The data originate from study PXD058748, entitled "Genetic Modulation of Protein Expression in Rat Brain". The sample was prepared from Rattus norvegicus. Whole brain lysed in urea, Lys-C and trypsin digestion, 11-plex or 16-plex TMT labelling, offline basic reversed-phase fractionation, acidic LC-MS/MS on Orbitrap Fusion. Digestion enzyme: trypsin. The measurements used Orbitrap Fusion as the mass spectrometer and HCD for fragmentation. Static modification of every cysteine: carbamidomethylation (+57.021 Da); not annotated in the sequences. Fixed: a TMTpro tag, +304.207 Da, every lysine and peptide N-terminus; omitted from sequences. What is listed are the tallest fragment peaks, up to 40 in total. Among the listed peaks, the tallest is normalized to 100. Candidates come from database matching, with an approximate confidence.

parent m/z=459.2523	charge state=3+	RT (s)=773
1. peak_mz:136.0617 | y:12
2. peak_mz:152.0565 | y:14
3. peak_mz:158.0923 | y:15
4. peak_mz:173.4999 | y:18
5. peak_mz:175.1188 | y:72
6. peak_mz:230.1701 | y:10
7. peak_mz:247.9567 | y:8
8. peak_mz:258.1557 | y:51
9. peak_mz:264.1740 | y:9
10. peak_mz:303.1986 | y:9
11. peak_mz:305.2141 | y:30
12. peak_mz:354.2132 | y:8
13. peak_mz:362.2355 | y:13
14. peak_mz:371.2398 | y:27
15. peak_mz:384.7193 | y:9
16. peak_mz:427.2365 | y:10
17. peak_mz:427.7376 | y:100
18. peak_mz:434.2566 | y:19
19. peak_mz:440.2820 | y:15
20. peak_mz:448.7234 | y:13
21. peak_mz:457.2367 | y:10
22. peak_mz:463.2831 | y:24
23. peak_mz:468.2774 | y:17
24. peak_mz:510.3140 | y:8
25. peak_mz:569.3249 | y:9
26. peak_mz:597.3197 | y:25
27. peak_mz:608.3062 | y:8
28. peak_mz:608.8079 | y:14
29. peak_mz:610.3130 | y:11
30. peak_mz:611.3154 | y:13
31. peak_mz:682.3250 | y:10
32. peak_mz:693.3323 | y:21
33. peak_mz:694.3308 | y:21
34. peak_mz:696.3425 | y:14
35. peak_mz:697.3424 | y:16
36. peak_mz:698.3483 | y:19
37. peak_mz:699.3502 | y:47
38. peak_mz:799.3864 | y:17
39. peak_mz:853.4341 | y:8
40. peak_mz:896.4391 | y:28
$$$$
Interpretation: GTPCERPVR [confident]
Modified residues: only the fixed ones | Share of listed intensity explained: 34% | Cleavages seen: 5 of 8 | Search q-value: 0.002 | Protein match: Choline-phosphate cytidylyltransferase A (Pcyt1a, P19836) | Species: Rattus norvegicus | Order not shown by the fragments: P3-E5, P7-V8
Peak assignments: 158.0923 y_1-NH3, 175.1188 y_1, 264.1740 y_4^2+, 305.2141 whole tag, 354.2132 y_3-NH3, 362.2355 b_1, 371.2398 y_3, 448.7234 y_7-NH3^2+, 457.2367 y_7^2+, 463.2831 b_2, 510.3140 y_4-NH3, 799.3864 y_6-NH3, 896.4391 y_7-NH3